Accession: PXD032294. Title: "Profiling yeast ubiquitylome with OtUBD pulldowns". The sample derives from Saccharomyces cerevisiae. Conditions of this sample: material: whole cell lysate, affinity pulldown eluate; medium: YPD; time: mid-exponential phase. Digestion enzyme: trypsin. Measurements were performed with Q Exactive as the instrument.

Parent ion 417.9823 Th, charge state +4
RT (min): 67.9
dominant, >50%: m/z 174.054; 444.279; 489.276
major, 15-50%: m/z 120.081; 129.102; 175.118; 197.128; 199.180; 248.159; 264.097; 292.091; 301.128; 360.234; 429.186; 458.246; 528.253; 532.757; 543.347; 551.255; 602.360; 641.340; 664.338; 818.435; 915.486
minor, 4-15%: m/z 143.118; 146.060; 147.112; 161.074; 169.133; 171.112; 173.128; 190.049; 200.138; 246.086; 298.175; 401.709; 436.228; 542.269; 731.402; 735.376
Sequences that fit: {"LLYHQVPSEIEGKR": "very high"}
Mods: none
Theoretical neutral mass: 1667.8995 Da
Explained intensity: 35%
Bonds covered: 7 of 13
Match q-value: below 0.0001
Order not fixed by the main ion series: L1-V6, G12-K13
Fragment ions:
175.118 y1
199.180 a2
360.234 y3
429.186 int YHQ
458.246 y8++
489.276 y4
528.253 int YHQV
542.269 int LYHQ
602.360 y5
731.402 y6
818.435 y7
915.486 y8